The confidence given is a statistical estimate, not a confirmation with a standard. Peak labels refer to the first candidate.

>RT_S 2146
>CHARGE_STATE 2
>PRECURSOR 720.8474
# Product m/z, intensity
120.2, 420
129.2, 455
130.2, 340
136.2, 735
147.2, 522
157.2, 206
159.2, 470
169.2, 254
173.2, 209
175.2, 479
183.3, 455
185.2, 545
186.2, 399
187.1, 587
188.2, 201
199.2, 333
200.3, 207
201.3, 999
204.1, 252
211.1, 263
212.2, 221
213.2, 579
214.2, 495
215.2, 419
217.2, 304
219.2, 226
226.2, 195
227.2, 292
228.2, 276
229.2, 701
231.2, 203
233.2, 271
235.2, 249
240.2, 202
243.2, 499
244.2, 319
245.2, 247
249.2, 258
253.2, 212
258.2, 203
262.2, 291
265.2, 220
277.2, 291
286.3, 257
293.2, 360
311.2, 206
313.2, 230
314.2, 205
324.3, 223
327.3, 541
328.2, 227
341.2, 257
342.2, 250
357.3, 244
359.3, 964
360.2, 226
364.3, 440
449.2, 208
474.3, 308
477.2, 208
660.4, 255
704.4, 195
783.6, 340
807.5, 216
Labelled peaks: 120.2 = imm F, 129.2 = y1-H2O, 136.2 = imm Y, 147.2 = y1, 201.3 = a2, 211.1 = b2-H2O, 229.2 = b2, 262.2 = y2, 324.3 = b3-H2O, 341.2 = y3-H2O, 359.3 = y3, 360.2 = y3 isotope, 474.3 = y4, 660.4 = y6, 807.5 = y7
Peptide call: EVLEYFSVDPDK
Confidence: 0.99
Elemental formula: C66H97N13O23
Error: -1.2 ppm
Intensity explained: 31%
Bonds covered: 7 of 11
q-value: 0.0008
Precursor neutral mass: 1439.680 Da

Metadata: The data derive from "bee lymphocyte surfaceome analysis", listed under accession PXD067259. Organism(s): Apis mellifera. Sample conditions: material: hemocytes; extract: cell-surface tryptic shaving peptides. The sample was digested using trypsin. Instrument = Orbitrap Exploris 240; fragmentation = HCD. Fragment m/z values are accurate only to about 0.5.